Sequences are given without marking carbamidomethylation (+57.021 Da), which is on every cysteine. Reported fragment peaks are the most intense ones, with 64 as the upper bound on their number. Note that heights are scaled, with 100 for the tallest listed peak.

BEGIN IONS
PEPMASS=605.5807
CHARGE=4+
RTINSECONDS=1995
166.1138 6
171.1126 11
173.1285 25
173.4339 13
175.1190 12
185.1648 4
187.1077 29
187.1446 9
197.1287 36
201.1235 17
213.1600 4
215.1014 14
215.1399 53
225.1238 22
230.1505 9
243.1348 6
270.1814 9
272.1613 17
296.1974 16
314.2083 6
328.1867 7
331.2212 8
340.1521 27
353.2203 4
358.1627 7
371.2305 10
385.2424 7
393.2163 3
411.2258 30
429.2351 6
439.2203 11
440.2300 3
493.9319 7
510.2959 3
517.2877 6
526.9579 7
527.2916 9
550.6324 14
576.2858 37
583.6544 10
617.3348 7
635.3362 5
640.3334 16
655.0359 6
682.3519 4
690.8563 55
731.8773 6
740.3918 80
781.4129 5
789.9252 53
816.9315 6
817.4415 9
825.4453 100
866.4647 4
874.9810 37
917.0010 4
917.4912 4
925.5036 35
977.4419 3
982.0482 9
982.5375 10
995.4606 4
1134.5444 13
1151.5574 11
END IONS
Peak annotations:
ion	m/z
y2^2	166.11
internal-VA	171.11
internal-TV-CO	173.13
y1	175.12
internal-VL-CO	185.16
internal-DV-CO	187.11
internal-TV	201.12
internal-VL	213.16
internal-DV	215.10
a2	215.14
b2-H2O	225.12
internal-TK	230.15
b2	243.13
internal-VAV	270.18
internal-TVA	272.16
internal-VLT-H2O	296.20
internal-VLT	314.21
internal-LDV	328.19
y2	331.22
b3-H2O	340.15
b3	358.16
internal-TVAV	371.23
internal-DVLT	429.24
b4-H2O	439.22
y12^3	493.93
y4	517.29
y13^3	526.96
y13^3 iso1	527.29
y14^3	550.63
y9^2	576.29
y15^3	583.65
y16^3	617.33
y10^2	640.33
y17^3	655.04
y11-NH3^2	682.35
y11^2	690.86
y12-NH3^2	731.88
y12^2	740.39
y13-NH3^2	781.41
y13^2	789.93
y14-NH3^2	816.93
y14^2	825.45
y15-NH3^2	866.46
y15^2	874.98
y16^2	925.50
y17^2	982.05
y9-NH3	1134.54
y9	1151.56
Ranked matches:
1) ELDVLTVAVVTKPFNFEGERR | near certain
Mods: none
Calculated mass: 2418.2907 Da
Error: +1.2 ppm
Protein match: Cell division protein FtsZ (ftsZ, D5RBA6)
Location: 120-140
Species: Fusobacterium nucleatum
Precursor neutral mass: 2418.294 Da
Stretches of unproven order: E1-L2, P13-E17, G18-E19

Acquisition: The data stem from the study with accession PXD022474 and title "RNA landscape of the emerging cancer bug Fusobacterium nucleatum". Sample source (organism): Fusobacterium nucleatum subsp. nucleatum ATCC 23726. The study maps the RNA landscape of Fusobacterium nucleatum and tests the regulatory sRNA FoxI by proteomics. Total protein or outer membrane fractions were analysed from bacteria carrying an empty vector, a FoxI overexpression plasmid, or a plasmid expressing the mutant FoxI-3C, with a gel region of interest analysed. Experimental condition: strain: ATCC 23726. The proteins had been digested by trypsin. Fragmentation: HCD; instrument: Orbitrap Fusion.